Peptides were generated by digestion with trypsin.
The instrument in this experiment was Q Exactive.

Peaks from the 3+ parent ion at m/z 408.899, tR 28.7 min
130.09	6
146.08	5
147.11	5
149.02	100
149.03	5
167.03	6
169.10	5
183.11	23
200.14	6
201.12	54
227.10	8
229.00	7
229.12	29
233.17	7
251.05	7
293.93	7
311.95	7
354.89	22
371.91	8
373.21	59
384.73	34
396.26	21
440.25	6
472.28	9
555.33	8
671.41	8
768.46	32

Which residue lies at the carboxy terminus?
K = lysine.

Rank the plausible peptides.
1) VEVEPAKVPEK	99%

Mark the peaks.
147.11 (y1 +K), 373.21 (y3 +PE), 472.28 (y4 +V), 671.41 (y6 +AK), 768.46 (y7 +P), 384.73 (y7^2), 229.12 (b2 +VE), 130.09 (y1-17), 440.25 (y8-18^2), 201.12 (a2), 169.10 (int. PA), 200.14 (int. AK), 227.10 (int. EP), 396.26 (int. PAKV)

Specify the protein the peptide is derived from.
Titin (Ttn, A2ASS6), residues 10425 to 10435.

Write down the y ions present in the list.
y1, y3, y4, y6 and y7.